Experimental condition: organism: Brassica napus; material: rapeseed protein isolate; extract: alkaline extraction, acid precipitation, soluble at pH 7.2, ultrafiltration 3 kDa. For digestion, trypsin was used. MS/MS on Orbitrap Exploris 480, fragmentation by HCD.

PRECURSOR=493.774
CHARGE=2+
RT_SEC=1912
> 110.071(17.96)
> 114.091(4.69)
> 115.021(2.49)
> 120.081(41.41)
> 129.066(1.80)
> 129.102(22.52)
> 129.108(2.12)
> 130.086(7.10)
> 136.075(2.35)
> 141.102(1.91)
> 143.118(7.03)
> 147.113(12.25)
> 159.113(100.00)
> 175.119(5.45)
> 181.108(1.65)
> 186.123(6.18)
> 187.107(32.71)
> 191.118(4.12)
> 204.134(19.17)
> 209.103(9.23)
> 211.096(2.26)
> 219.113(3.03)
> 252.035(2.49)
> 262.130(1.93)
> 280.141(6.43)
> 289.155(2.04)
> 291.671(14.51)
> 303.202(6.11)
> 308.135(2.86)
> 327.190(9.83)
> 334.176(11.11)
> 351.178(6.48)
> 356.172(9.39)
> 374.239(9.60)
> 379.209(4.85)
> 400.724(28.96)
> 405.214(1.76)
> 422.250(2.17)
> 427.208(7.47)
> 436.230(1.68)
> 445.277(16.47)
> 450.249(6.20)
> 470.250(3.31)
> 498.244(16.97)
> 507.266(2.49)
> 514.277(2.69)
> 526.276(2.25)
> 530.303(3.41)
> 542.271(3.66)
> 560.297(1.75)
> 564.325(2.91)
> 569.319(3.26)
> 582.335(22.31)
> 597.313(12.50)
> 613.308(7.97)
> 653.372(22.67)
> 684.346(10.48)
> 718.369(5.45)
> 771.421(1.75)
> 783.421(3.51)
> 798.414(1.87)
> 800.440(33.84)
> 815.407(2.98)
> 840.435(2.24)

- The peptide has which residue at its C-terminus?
  K (lysine).

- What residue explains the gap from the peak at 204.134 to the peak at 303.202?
  Taking the difference yields 99.068, in agreement with valine (V), residue mass 99.068.

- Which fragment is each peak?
  147.11 is y1 +K; 204.13 is y2 +G; 303.20 is y3 +V; 374.24 is y4 +A; 445.28 is y5 +A; 582.34 is y6 +H; 291.67 is y6^2; 653.37 is y7 +A; 327.19 is y7^2; 800.44 is y8 +F; 400.72 is y8^2; 187.11 is b2 +SV; 334.18 is b3 +F; 405.21 is b4 +A; 542.27 is b5 +H; 613.31 is b6 +A; 684.35 is b7 +A; 783.42 is b8 +V; 840.44 is b9 +G; 129.10 is y1-H2O; 130.09 is y1-NH3; 186.12 is y2-H2O; 159.11 is a2; 514.28 is a5; 181.11 is internal-AH-CO; 191.12 is internal-FA-CO; 209.10 is internal-AH; 219.11 is internal-FA; 280.14 is internal-AHA; 351.18 is internal-AHAA; 356.17 is internal-FAH; 379.21 is internal-HAAV; 427.21 is internal-FAHA; 110.07 is imm. H; 120.08 is imm. F

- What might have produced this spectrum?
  {"SVFAHAAVGK": "99%"}

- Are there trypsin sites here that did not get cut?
  It has none.